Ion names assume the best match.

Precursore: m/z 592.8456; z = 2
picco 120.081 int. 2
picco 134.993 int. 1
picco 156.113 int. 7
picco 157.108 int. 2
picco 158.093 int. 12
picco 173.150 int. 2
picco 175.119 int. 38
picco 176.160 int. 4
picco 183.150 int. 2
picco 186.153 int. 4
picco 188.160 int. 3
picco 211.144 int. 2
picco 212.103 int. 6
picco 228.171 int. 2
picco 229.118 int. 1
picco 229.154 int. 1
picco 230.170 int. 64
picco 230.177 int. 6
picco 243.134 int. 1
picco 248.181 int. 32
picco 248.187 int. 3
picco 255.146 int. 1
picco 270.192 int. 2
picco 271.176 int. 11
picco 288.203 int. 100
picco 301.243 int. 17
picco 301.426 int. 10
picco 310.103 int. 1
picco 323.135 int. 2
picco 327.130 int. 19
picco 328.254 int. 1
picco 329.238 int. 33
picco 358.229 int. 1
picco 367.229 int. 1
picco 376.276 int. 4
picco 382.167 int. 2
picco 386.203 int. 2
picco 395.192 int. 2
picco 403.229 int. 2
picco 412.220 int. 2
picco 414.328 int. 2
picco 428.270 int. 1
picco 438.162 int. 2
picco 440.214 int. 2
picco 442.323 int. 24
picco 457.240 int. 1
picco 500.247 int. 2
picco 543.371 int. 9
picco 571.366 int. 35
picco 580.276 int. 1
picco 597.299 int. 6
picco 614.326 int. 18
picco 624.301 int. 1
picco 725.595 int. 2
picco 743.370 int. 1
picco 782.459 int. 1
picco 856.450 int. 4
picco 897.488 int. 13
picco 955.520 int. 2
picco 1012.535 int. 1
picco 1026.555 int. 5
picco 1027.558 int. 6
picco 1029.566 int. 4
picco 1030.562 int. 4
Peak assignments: 175.119 [y1] | 288.203 [y2] | 403.229 [y3] | 614.326 [y5] | 743.370 [y6] | 856.450 [y7] | 329.238 [b1] | 442.323 [b2] | 571.366 [b3] | 782.459 [b5] | 897.488 [b6] | 157.108 [y1-H2O] | 158.093 [y1-NH3] | 270.192 [y2-H2O] | 271.176 [y2-NH3] | 386.203 [y3-NH3] | 500.247 [y4-NH3] | 597.299 [y5-NH3] | 301.243 [a1] | 414.328 [a2] | 543.371 [a3] | 212.103 [internal-PN] | 229.118 [internal-DL] | 243.134 [internal-IE] | 327.130 [internal-PND] | 440.214 [internal-PNDL] | 230.170 [whole tag]
Proposed sequence: (tmt)-VIEPNDLR
ID confidence: 0.99
Modified residues: a TMT 6/10/11-plex tag on the N-terminus
Molecular formula: C49[13C]4H90N13[15N]O16
Mass error: +0.2 ppm
Bonds covered: 6 of 7
Protein match: BCLAF1 and THRAP3 family member 3 (Bclaf3, A2AG58)
Protein positions: 562-569
Taxon: Mus musculus
Residues the ladder does not order: P4-N5

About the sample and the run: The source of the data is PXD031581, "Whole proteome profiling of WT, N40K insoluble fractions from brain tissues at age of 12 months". The biological source of the sample is Mus musculus. Sample conditions: run type: fraction series; material: hippocampus; time: 12 months of age; extract: RIPA-insoluble fraction (8 M urea, 2% SDS); tmt mix: wild type and N40K transgenic; fraction: 35. Peptides were generated by digestion with trypsin. Instrument used: Q Exactive HF. Fragmentation used: HCD.